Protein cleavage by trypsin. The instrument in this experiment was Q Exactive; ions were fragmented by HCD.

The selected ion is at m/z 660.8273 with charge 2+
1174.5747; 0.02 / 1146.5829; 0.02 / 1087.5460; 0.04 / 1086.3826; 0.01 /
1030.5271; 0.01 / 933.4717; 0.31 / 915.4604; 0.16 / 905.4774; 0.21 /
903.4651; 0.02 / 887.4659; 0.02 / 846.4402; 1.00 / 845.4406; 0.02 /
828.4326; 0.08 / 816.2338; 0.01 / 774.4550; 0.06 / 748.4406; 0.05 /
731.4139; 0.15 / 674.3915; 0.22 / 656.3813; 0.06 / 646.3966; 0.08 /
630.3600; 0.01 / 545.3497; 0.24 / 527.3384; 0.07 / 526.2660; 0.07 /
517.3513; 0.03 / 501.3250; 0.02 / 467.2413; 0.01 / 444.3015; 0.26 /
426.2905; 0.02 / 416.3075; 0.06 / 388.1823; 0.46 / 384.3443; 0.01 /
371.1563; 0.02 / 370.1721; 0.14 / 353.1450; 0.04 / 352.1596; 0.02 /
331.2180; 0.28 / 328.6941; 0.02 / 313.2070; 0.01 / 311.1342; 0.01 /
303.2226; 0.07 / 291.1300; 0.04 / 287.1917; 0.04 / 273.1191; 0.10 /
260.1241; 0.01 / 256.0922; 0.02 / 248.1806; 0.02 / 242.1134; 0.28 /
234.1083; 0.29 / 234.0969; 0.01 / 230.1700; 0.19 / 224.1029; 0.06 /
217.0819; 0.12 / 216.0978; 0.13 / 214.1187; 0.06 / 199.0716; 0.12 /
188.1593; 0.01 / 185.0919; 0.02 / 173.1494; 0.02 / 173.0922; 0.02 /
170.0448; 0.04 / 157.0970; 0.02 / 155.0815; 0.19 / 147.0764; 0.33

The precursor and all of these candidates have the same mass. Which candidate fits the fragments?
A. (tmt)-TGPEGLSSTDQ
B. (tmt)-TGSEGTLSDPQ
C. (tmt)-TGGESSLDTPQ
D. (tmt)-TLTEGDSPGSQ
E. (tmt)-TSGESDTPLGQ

(tmt)-TLTEGDSPGSQ, listed as D. In terms of matched b and y ions, the counts are 3 for A, 3 for B, 3 for C, 14 for D and 3 for E.

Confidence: 99%
Identified fragments: 147.0764 (y1), 234.1083 (y2), 291.1300 (y3), 388.1823 (y4), 331.2180 (b1), 444.3015 (b2), 545.3497 (b3), 674.3915 (b4), 731.4139 (b5), 846.4402 (b6), 933.4717 (b7), 1030.5271 (b8), 1087.5460 (b9), 1174.5747 (b10), 216.0978 (y2-H2O), 217.0819 (y2-NH3), 273.1191 (y3-H2O), 370.1721 (y4-H2O), 371.1563 (y4-NH3), 426.2905 (b2-H2O), 527.3384 (b3-H2O), 656.3813 (b4-H2O), 828.4326 (b6-H2O), 915.4604 (b7-H2O), 303.2226 (a1), 416.3075 (a2), 517.3513 (a3), 646.3966 (a4), 905.4774 (a7), 1146.5829 (a10), 155.0815 (int(PG)), 157.0970 (int(SP-CO)), 185.0919 (int(SP)), 224.1029 (int(SPG-H2O)), 242.1134 (int(SPG)), 230.1700 (intact tag)